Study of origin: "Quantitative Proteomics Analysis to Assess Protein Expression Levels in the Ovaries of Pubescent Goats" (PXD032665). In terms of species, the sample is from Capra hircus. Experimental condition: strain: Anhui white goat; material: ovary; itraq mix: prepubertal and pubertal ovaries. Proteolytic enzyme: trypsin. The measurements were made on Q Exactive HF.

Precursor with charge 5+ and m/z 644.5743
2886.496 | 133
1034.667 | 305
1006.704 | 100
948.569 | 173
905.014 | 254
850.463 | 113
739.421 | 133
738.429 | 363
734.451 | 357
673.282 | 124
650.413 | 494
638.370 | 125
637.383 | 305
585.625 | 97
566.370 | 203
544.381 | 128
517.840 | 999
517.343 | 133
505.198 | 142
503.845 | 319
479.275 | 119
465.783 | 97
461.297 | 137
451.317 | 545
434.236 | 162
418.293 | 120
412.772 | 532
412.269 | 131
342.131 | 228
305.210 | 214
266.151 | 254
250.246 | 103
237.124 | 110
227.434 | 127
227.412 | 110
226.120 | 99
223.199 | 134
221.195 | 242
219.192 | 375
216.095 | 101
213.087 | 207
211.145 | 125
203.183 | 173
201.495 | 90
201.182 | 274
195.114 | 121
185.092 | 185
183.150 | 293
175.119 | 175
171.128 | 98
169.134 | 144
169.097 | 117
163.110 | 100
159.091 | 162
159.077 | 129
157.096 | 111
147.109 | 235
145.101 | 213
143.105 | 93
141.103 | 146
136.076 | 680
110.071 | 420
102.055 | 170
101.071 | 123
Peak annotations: 451.317 (y1 +K(+304.21)); 637.383 (y3 +GE); 738.429 (y4 +T); 948.569 (y6 +PI); 412.772 (b2^2 +(+304.21)-SK(+304.21)); 461.297 (b3^2 +P); 1034.667 (b4 +L); 517.840 (b4^2); 566.370 (b5^2 +P); 650.413 (b7^2 +PA); 734.451 (b9^2 +PA); 905.014 (b12^2 +PDE); 465.783 (y6-18^2); 141.103 (int(PA-28)); 157.096 (int(SP-28)); 159.077 (int(TG)); 169.097 (int(PA)); 185.092 (int(SP)); 213.087 (int(PD)); 434.236 (int(PPAPA)); 673.282 (int(PAPDEY)); 102.055 (immonium E); 136.076 (immonium Y); 305.210 (whole tag)
Candidate peptides:
* (+304.21)-SK(+304.21)PLPPAPAPDEYLVSPITGEK(+304.21) 99%
Elemental formula: C127[13C]21H240N33[15N]3O42 | Error: -0.5 ppm | From protein: Splicing factor 3A subunit 1 (SF3A1, A0A452F5T9) | Protein positions: 398-419 | Observed mass: 3217.835 Da | Peptide ends: one end was not made by the enzyme | Residues whose order the peaks leave open: S1-K2, P6-A7, P8-A9, P10-E12, Y13-S16, P17-I18, G20-E21